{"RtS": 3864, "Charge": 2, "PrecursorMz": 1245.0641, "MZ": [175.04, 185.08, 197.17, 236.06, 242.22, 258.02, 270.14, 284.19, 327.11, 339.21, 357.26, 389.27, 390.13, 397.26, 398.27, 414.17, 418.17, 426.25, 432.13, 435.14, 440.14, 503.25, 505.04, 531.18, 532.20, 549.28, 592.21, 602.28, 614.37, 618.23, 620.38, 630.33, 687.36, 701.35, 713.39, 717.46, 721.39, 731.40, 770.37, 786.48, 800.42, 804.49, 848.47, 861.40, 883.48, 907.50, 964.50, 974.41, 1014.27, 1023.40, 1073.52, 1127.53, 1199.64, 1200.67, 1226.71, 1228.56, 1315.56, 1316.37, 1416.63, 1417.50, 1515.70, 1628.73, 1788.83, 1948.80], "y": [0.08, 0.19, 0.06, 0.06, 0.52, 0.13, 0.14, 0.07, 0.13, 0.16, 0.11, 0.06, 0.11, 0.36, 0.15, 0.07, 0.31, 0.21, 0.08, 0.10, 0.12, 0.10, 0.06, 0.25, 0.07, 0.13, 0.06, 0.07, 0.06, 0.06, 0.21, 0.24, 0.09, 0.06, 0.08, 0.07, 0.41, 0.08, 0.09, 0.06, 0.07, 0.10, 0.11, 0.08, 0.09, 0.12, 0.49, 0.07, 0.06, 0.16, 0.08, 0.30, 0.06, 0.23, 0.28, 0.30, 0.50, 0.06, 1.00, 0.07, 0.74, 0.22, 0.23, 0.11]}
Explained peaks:
- y1, 175.04
- a2, 242.22
- b2, 270.14
- b3-18, 339.21
- b3, 357.26
- y3-17, 418.17
- b4-18, 426.25
- y3, 435.14
- y4-18, 531.18
- y4, 549.28
- y5-18, 602.28
- y5, 620.38
- b6, 701.35
- y6, 721.39
- b7, 861.40
- y7, 907.50
- y8, 964.50
- b8, 974.41
- y17^2, 1023.40
- b9, 1073.52
- y9, 1127.53
- y10, 1228.56
- y11, 1315.56
- y11 M+1, 1316.37
- y12, 1416.63
- y12 M+1, 1417.50
- y13, 1515.70
- y14, 1628.73
- y15, 1788.83
- y16, 1948.80
Ranking:
  [Carbamidomethyl]-LVSSPC[Carbamidomethyl]C[Carbamidomethyl]IVTSTYGWTANMER | 60%

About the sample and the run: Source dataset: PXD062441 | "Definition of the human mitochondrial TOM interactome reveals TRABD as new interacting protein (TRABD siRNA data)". The sample derives from Homo sapiens. The study maps the human mitochondrial TOM complex interactome and identifies TRABD as a new interactor. In this dataset, HEK293 cells were treated with TRABD siRNA or non-targeting siRNA, SILAC labelled, and lysates were mixed to measure the effect of TRABD knockdown on the cellular proteome, in four biological replicates with a label switch. Experimental condition: strain: HEK293 Flp-In T-REx; material: whole cell lysate; medium: SILAC DMEM high glucose with 10% dialyzed FBS; time: 72 h after siRNA transfection; silac mix: TRABD siRNA versus non-targeting siRNA. Proteolysis was carried out with trypsin. Fragment spectra were generated by HCD and measured on Orbitrap Ascend. Fragment masses are of low resolution, good to about 0.5 m/z.